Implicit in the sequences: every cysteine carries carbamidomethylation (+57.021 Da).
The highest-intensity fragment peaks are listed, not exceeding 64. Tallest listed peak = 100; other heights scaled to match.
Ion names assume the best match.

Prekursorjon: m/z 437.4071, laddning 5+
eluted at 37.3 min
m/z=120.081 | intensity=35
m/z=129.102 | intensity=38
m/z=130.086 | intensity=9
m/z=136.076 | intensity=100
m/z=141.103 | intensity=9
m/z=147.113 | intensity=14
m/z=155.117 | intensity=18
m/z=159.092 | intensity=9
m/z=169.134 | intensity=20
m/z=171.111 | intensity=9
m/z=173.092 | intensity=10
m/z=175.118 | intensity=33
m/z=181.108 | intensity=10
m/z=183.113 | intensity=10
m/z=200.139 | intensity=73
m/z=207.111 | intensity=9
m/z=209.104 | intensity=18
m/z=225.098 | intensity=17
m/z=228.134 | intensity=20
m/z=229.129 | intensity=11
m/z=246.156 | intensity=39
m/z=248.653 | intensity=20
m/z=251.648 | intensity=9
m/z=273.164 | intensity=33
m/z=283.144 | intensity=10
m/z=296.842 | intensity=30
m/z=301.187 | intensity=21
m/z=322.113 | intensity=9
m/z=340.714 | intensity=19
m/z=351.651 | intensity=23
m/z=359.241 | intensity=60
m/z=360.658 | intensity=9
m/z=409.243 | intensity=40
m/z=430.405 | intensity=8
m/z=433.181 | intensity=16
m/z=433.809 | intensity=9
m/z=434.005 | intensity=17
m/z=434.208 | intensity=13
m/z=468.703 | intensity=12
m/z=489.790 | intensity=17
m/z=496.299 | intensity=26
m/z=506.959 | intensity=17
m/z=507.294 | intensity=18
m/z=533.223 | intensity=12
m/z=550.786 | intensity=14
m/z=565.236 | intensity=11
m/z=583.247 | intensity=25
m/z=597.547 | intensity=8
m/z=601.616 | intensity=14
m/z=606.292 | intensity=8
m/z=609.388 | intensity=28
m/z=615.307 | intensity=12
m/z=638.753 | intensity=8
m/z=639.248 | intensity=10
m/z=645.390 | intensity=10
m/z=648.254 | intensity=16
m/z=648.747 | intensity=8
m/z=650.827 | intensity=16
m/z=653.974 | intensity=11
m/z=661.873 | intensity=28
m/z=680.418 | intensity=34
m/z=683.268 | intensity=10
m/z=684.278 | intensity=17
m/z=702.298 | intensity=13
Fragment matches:
imm Y: 136.076
y1: 175.118
internal AH-CO: 181.108
internal AH: 209.104
b2: 225.098
y2-NH3: 229.129
y2: 246.156
y4++: 248.653
y7+++: 273.164
y8+++: 296.842
y6++: 340.714
b7-H2O++: 351.651
y3: 359.241
b7++: 360.658
y7++: 409.243
b8-H2O++: 433.181
precursor-H2O^5: 433.809
precursor-NH3^5: 434.005
precursor-NH3^5 iso1: 434.208
b9-H2O++: 468.703
y4: 496.299
b10-H2O++: 533.223
y10++: 550.786
b6-H2O: 565.236
b6: 583.247
y16+++: 601.616
y11-H2O++: 606.292
y5: 609.388
y11++: 615.307
b12-H2O++: 639.248
b12++: 648.254
y12++: 650.827
y6: 680.418
b7-H2O: 702.298
Peptide candidates:
1) HSGVSDHYAEN[-17.0265]DAHALHLAR - 70%
Neutral mass: 2181.999 Da

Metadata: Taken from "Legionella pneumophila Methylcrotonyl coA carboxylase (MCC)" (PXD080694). Species listed for the study: Legionella pneumophila subsp. pneumophila and Legionella pneumophila subsp. pneumophila str. Philadelphia 1. StrepXT affinity purification, SDS-PAGE, gel band excision, digestion, LC-MS/MS on Orbitrap Exploris 240. Recorded for this sample: strain: Philadelphia 1 (ATCC 33152); extract: StrepXT affinity purification, SDS-PAGE gel band. The sample was digested using trypsin. Acquired on Orbitrap Exploris 240.